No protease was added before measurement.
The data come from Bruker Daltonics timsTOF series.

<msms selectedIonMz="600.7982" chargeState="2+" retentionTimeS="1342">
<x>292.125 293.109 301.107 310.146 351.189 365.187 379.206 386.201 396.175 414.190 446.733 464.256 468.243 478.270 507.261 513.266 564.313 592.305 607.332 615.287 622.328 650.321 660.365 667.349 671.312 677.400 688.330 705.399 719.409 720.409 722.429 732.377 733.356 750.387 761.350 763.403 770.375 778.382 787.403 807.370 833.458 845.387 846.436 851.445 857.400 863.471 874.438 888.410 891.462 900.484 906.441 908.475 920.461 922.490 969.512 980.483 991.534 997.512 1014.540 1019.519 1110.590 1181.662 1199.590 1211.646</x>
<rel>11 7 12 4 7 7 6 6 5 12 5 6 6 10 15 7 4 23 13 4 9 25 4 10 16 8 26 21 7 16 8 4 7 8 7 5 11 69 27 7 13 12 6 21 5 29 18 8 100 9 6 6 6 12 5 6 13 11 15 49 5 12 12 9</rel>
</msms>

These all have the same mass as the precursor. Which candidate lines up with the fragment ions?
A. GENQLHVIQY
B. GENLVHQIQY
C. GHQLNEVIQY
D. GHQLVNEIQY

B. In terms of matched b and y ions, the counts are 7 for A, 12 for B, 4 for C and 4 for D.

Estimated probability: 0.99
Fragment ions: 292.125 is y2-H2O, 293.109 is y2-NH3, 301.107 is b3, 310.146 is y2, 365.187 is int(VHQ), 379.206 is int(HQI), 386.201 is a4, 396.175 is b4-H2O, 414.190 is b4, 464.256 is int(NLVH), 478.270 is int(LVHQ), 507.261 is int(HQIQ), 513.266 is b5, 592.305 is prec-NH3++, 622.328 is a6, 650.321 is b6, 671.312 is y5-NH3, 688.330 is y5, 750.387 is a7, 761.350 is b7-NH3, 770.375 is y6-NH3, 778.382 is b7, 787.403 is y6, 863.471 is a8, 874.438 is b8-NH3, 891.462 is b8, 900.484 is y7, 991.534 is a9, 997.512 is y8-NH3, 1014.540 is y8, 1019.519 is b9